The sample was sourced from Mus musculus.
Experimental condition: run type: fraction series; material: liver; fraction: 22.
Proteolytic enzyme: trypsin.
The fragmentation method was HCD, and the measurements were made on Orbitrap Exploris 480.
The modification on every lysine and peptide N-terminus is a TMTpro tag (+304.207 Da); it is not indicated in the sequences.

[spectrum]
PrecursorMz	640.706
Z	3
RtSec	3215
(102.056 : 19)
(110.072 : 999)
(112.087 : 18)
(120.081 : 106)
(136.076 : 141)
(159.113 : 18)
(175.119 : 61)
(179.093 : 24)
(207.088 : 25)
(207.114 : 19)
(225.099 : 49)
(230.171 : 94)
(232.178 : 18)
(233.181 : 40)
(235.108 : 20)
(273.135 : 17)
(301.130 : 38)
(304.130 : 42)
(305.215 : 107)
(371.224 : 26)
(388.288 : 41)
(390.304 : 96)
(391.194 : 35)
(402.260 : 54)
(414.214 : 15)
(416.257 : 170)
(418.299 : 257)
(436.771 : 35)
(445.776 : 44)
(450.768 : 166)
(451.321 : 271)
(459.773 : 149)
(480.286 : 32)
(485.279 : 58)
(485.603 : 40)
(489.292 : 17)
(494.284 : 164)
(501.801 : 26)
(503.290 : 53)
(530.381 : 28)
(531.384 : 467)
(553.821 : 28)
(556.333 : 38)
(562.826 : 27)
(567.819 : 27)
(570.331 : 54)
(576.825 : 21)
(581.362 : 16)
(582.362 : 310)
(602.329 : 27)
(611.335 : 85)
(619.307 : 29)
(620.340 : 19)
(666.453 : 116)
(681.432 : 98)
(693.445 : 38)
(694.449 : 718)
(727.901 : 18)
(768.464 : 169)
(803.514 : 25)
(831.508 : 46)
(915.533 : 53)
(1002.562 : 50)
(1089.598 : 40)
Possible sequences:
#1 ILYHSSFSVMK [99%]
Chemical formula: C77[13C]14H144N16[15N]4O22S
Theoretical neutral mass: 1919.0836 Da
Backbone bonds with an ion: 10 of 10
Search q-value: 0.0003
Protein match: Sulfotransferase 1 family member D1 (Sult1d1, Q3UZZ6)
Protein positions: 223-233
Organism: Mus musculus
Measured neutral mass: 1919.096 Da
Peaks accounted for:
ion	m/z
imm. H	110.072
imm. F	120.081
imm. Y	136.076
int HS-H2O	207.088
int SF-CO	207.114
int HS	225.099
int SF	235.108
int YH-CO	273.135
int YH	301.130
intact tag	305.215
a1	390.304
int LYH	414.214
b4^2+	416.257
b1	418.299
b5-H2O^2+	450.768
y1	451.321
b5^2+	459.773
b6-H2O^2+	494.284
b6^2+	503.290
b2	531.384
b7-H2O^2+	567.819
b7^2+	576.825
y2	582.362
b8-H2O^2+	611.335
b8^2+	620.340
a3	666.453
y3	681.432
b3	694.449
y4	768.464
a4	803.514
b4	831.508
y5	915.533
y6	1002.562
y7	1089.598